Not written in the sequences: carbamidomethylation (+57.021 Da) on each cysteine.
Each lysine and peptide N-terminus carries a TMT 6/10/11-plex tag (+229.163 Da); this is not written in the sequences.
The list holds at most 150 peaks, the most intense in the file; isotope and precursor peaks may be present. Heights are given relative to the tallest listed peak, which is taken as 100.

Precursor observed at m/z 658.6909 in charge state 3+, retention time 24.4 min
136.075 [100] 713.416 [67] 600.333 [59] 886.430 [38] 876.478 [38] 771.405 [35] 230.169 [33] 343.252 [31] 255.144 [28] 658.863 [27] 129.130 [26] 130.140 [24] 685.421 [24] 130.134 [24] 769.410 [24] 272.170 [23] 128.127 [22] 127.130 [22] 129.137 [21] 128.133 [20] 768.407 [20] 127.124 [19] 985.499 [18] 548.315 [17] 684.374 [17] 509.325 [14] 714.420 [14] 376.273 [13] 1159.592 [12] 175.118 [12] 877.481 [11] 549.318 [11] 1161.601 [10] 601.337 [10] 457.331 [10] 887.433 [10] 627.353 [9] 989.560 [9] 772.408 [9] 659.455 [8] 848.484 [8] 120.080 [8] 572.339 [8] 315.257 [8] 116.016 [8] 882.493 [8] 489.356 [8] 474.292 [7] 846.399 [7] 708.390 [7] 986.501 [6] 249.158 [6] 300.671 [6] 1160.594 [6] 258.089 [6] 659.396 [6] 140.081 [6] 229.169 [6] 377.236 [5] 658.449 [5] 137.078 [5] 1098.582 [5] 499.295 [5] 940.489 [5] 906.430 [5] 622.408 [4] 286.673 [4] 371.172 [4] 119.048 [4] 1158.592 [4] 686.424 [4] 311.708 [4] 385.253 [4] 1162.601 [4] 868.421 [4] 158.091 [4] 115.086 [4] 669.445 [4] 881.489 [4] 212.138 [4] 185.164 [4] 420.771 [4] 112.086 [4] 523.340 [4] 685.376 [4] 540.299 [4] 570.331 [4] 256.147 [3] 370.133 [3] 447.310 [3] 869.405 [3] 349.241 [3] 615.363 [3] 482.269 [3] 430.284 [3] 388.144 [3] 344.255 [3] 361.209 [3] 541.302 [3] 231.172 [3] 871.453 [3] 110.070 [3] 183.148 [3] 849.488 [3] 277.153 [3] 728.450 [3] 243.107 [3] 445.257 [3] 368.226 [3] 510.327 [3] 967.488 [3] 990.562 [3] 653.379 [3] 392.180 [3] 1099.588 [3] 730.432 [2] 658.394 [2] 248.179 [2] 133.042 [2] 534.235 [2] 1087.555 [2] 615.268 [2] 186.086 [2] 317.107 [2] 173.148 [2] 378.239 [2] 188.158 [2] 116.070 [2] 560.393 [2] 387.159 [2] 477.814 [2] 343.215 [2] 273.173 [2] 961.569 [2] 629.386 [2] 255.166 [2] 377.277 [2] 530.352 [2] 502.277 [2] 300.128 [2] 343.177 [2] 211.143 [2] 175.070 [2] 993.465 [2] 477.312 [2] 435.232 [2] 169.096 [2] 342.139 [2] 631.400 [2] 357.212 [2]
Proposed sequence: LPCIYLVDSGGANLPR
Match probability: 99%
Could also be: none
Mods: only the fixed ones | Calculated monoisotopic mass: 1973.0607 Da | Error: -5.0 ppm | Matched intensity: 68% | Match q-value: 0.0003 | Neutral mass: 1973.051 Da
Assignments:
| m/z | ion |
|---|---|
| 175.118 | y1 |
| 272.170 | y2 |
| 385.253 | y3 |
| 499.295 | y4 |
| 570.331 | y5 |
| 627.353 | y6 |
| 684.374 | y7 |
| 771.405 | y8 |
| 886.430 | y9 |
| 985.499 | y10 |
| 1098.582 | y11 |
| 343.252 | b1 |
| 600.333 | b3 |
| 713.416 | b4 |
| 876.478 | b5 |
| 989.560 | b6 |
| 158.091 | y1-NH3 |
| 255.144 | y2-NH3 |
| 368.226 | y3-NH3 |
| 482.269 | y4-NH3 |
| 277.153 | y5-NH3(2+) |
| 868.421 | y9-H2O |
| 869.405 | y9-NH3 |
| 967.488 | y10-H2O |
| 315.257 | a1 |
| 572.339 | a3 |
| 685.421 | a4 |
| 848.484 | a5 |
| 961.569 | a6 |
| 183.148 | internal LP-CO |
| 186.086 | internal AN |
| 211.143 | internal LP |
| 243.107 | internal GAN |
| 258.089 | internal PC |
| 300.128 | internal GGAN |
| 317.107 | internal DSGG |
| 371.172 | internal PCI |
| 534.235 | internal PCIY |
| 112.086 | immonium R-NH3 |
| 133.042 | immonium C(cam) |
| 136.075 | immonium Y |
| 230.169 | intact tag |
| 127.124 | tag reporter |
| 127.130 | tag reporter |
| 128.127 | tag reporter |
| 128.133 | tag reporter |
| 129.130 | tag reporter |
| 129.137 | tag reporter |
| 130.134 | tag reporter |
| 130.140 | tag reporter |
| 137.078 | immonium Y isotope |
| 231.172 | intact tag isotope |
| 256.147 | y2-NH3 isotope |
| 273.173 | y2 isotope |
| 344.255 | b1 isotope |
| 601.337 | b3 isotope |
| 685.376 | y7 isotope |
| 686.424 | a4 isotope |
| 714.420 | b4 isotope |
| 772.408 | y8 isotope |
| 849.488 | a5 isotope |
| 877.481 | b5 isotope |
| 887.433 | y9 isotope |
| 986.501 | y10 isotope |
| 990.562 | b6 isotope |
| 1099.588 | y11 isotope |

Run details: Proteins were digested with trypsin. MS2 fragmentation method: HCD.